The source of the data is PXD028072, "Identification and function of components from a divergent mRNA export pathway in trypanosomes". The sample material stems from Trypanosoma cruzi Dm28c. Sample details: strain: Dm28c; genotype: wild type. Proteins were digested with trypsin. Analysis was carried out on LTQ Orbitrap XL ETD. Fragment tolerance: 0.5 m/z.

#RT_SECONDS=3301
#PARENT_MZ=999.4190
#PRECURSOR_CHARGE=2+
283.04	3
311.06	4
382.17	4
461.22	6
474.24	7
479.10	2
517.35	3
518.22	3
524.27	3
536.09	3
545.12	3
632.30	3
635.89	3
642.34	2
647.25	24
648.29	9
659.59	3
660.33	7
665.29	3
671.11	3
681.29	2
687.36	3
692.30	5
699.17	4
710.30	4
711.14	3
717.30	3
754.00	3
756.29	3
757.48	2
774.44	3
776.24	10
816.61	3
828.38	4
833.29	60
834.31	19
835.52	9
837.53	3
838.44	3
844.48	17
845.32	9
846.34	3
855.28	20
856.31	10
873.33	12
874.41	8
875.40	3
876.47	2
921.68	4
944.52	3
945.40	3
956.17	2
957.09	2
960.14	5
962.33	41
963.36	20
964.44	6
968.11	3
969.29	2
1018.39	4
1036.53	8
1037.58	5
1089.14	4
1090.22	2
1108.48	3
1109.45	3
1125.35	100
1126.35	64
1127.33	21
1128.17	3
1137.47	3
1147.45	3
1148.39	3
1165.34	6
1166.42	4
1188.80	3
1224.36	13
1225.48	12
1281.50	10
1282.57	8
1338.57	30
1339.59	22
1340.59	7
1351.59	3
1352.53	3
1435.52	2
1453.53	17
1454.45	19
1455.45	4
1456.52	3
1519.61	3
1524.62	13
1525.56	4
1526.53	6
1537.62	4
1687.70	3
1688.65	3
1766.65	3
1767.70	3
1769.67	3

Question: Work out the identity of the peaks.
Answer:
461.22 → y4
647.25 → y5
776.24 → y6
833.29 → y7
962.33 → y8
1125.35 → y9
1224.36 → y10
1281.50 → y11
1338.57 → y12
1453.53 → y13
1524.62 → y14
1687.70 → y15
844.48 → y15^2
311.06 → b2
474.24 → b3
545.12 → b4
660.33 → b5
717.30 → b6
873.33 → b8
1036.53 → b9
1165.34 → b10
1351.59 → b12
1537.62 → b13
1766.65 → b15
1435.52 → y13-H2O
642.34 → b5-H2O
699.17 → b6-H2O
756.29 → b7-H2O
855.28 → b8-H2O
1018.39 → b9-H2O
1147.45 → b10-H2O
1519.61 → b13-H2O
283.04 → a2
1137.47 → a10
648.29 → y5+i
834.31 → y7+i
856.31 → b8-H2O+i
874.41 → b8+i
963.36 → y8+i
1037.58 → b9+i
1126.35 → y9+i
1166.42 → b10+i
1225.48 → y10+i
1282.57 → y11+i
1339.59 → y12+i
1352.53 → b12+i
1454.45 → y13+i
1525.56 → y14+i
1688.65 → y15+i
1767.70 → b15+i

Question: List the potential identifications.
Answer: YFYADGGVYEGEWNDGR (confidence 99%)

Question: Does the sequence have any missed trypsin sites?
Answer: None were missed.

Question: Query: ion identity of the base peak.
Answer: m/z 1125.35 corresponds to y9, i.e. the last 9 residues (YEGEWNDGR), charge 1+.

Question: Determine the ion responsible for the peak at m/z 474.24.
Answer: The peak at m/z 474.24 is b3: the first 3 residues (YFY), charge 1+.

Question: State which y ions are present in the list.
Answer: y4, y5, y6, y7, y8, y9, y10, y11, y12, y13, y14 and y15.